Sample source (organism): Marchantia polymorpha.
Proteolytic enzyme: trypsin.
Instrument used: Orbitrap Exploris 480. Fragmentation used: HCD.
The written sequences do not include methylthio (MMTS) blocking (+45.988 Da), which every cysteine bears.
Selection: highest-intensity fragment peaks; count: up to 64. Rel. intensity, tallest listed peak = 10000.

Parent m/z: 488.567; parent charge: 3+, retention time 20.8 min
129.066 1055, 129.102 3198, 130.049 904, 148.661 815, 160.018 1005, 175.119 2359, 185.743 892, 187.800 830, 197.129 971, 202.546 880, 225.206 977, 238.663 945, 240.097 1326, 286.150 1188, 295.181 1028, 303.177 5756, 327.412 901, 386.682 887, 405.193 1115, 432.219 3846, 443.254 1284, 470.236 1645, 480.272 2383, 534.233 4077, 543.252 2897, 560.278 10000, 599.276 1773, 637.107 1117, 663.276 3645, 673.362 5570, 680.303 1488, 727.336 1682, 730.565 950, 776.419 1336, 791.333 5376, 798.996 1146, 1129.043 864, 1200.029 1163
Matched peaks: 175.119 -> y(1) +R; 303.177 -> y(2) +Q; 432.219 -> y(3) +E; 560.278 -> y(4) +Q; 673.362 -> y(5) +I; 405.193 -> b(3) +RM[Oxidation]T; 534.233 -> b(4) +E; 663.276 -> b(5) +E; 791.333 -> b(6) +Q; 286.150 -> y(2)-NH3; 543.252 -> y(4)-NH3; 470.236 -> b(4)-CH4SO; 599.276 -> b(5)-CH4SO; 727.336 -> b(6)-CH4SO
Candidates, best first:
  RM[Oxidation]TEEQIQEQR [0.99]
Mods: oxidation on M2; Elemental formula: C57H98N20O23S; Monoisotopic mass: 1462.6834 Da; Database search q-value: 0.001; Neutral mass: 1462.679 Da